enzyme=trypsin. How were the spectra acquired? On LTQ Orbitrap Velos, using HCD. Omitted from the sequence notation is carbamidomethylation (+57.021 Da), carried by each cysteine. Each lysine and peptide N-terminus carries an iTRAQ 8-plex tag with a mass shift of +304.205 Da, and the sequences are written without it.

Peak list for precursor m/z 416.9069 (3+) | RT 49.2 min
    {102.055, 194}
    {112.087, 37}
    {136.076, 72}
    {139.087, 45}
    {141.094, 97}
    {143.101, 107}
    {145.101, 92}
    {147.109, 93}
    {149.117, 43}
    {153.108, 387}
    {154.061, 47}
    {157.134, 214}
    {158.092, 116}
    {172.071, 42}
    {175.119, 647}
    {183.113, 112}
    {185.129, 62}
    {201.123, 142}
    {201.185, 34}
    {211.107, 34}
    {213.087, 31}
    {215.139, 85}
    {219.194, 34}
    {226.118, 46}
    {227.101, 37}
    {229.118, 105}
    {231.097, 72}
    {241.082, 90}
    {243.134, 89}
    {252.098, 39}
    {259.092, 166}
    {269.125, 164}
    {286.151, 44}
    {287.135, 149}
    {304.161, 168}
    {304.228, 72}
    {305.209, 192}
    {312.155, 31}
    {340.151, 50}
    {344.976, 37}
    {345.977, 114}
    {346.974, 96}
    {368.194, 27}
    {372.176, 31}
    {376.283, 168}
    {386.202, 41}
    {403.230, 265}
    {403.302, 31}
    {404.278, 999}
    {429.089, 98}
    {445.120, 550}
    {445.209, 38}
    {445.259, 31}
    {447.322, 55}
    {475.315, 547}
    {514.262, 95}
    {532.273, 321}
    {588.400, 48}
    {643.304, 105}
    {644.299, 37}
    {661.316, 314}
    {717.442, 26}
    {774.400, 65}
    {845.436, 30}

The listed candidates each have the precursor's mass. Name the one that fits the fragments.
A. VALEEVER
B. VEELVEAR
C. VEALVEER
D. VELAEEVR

Option A.

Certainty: secure
What each peak is:
102.055: immonium E
112.087: immonium R-NH3
157.134: internal AL-CO
158.092: y1-NH3
175.119: y1
185.129: internal AL
201.123: internal EV-CO
211.107: internal EV-H2O
215.139: internal LE-CO
229.118: internal EV
231.097: internal EE-CO
241.082: internal EE-H2O
243.134: internal LE
259.092: internal EE
286.151: y2-H2O
287.135: y2-NH3
304.161: y2
305.209: tag ion
372.176: internal LEE
376.283: a1
386.202: y3-NH3
403.230: y3
404.278: b1
447.322: a2
475.315: b2
514.262: y4-H2O
532.273: y4
588.400: b3
643.304: y5-H2O
644.299: y5-H2O isotope
661.316: y5
717.442: b4
774.400: y6
845.436: y7